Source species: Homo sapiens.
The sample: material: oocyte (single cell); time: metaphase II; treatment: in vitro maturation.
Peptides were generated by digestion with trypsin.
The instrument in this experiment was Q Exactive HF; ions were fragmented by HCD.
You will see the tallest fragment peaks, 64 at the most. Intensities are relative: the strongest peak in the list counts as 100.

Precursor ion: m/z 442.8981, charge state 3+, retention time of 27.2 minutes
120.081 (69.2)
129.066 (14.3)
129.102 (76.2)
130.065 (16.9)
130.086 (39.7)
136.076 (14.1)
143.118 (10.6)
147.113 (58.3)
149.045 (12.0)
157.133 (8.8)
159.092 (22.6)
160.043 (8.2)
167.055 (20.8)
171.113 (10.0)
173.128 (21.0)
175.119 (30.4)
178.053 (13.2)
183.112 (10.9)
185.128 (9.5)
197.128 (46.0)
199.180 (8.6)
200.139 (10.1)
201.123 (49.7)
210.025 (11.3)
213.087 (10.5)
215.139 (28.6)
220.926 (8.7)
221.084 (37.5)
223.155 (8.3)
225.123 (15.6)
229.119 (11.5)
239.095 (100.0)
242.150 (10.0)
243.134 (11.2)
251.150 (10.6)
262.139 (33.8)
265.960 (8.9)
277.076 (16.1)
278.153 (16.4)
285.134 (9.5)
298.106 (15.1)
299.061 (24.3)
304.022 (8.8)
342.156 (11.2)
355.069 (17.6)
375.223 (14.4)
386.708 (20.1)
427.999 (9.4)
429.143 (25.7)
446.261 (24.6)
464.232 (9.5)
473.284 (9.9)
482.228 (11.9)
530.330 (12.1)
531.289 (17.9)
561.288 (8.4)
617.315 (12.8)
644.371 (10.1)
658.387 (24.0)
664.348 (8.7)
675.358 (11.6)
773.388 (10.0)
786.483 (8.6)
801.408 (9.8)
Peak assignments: 120.08 = Imm-F, 129.07 = b2, 129.10 = y1-H2O, 130.09 = y1-NH3, 147.11 = y1, 159.09 = Imm-W, 278.15 = y2, 464.23 = y3, 664.35 = y5, 801.41 = y6
Call: AGFHIHSLWMK
Confidence: firm, 99%
PTMs: none; Formula: C63H91N17O13S; Calculated mass: 1325.6703 Da; Share of listed intensity explained: 26%; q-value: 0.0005; Measured neutral mass: 1325.672 Da; Peptide ends: one end was not made by the enzyme; Residues the ladder does not order: A1-G2, F3-I5, S7-L8